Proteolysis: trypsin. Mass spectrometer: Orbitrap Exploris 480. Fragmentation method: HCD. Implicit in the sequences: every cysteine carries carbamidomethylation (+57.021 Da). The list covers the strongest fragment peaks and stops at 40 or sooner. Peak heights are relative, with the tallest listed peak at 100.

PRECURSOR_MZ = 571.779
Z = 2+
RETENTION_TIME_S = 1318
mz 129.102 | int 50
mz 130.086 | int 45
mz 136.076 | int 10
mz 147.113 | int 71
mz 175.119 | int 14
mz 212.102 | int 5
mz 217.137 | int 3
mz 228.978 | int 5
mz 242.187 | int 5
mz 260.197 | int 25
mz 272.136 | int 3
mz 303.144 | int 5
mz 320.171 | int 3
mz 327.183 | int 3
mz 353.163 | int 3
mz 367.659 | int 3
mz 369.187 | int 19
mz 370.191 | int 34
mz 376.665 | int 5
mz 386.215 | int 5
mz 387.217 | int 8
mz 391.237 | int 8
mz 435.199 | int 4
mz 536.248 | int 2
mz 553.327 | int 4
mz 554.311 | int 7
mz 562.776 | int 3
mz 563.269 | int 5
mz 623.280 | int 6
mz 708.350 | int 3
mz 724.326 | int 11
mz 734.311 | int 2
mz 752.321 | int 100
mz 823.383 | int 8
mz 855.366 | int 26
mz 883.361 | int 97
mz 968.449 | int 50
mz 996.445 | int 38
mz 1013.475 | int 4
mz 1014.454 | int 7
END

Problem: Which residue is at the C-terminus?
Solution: K = lysine.

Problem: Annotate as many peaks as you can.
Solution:
| m/z | ion |
|---|---|
| 147.113 | y1 |
| 260.197 | y2 |
| 391.237 | y3 |
| 823.383 | y7 |
| 320.171 | b2 |
| 435.199 | b3 |
| 536.248 | b4 |
| 623.280 | b5 |
| 752.321 | b6 |
| 376.665 | b6(2+) |
| 883.361 | b7 |
| 996.445 | b8 |
| 129.102 | y1-H2O |
| 130.086 | y1-NH3 |
| 242.187 | y2-H2O |
| 303.144 | b2-NH3 |
| 734.311 | b6-H2O |
| 367.659 | b6-H2O(2+) |
| 724.326 | a6 |
| 855.366 | a7 |
| 968.449 | a8 |
| 562.776 | p-H2O(2+) |
| 563.269 | p-NH3(2+) |
| 272.136 | internal-RD |
| 136.076 | Imm-Y |

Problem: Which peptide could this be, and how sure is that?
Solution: YRDTSEMLK
Certainty: 99%
Lower-ranked matches: -

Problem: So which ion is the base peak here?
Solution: mz=752.321; ion=b6; description=the first 6 residues (YRDTSE), charge 1+